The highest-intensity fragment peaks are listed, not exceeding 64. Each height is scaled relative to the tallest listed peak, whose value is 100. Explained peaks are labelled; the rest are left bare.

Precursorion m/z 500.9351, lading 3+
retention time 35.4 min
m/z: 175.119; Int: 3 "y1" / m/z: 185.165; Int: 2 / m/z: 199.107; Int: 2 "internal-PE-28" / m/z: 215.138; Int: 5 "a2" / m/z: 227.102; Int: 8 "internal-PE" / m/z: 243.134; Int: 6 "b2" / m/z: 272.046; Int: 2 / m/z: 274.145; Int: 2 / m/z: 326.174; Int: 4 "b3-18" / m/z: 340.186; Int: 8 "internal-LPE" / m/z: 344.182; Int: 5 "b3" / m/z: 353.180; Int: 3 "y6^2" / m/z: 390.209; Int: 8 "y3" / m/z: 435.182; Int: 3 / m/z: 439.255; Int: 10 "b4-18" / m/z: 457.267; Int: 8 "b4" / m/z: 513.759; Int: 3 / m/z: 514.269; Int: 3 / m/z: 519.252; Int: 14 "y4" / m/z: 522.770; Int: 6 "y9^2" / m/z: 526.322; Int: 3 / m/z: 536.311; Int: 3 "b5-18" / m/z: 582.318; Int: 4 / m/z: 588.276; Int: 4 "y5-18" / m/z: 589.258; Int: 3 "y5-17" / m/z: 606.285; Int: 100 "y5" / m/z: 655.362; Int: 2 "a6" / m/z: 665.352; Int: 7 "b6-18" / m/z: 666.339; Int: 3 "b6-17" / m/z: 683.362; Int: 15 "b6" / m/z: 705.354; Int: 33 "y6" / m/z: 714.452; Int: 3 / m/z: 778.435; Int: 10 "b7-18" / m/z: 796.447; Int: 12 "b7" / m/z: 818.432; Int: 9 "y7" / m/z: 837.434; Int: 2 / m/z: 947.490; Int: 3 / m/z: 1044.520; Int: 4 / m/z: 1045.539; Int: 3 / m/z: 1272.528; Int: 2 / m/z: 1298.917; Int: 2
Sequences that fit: {"LQ[Deamidated]TLPELVSENTR": "very high, 98%"}
Elemental formula: C64H109N17O24
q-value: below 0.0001
Taxon: Ferrimicrobium acidiphilum
Stretches of unproven order: L1-Q2, P5-E6, N11-T12

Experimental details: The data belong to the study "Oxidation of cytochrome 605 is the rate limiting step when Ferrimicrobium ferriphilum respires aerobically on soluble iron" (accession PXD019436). Derived from Ferrimicrobium acidiphilum DSM 19497. The sample: strain: DSM 19497; material: cells. The peptides come from proteins digested with trypsin. Mass spectrometer Orbitrap Fusion, fragmentation HCD.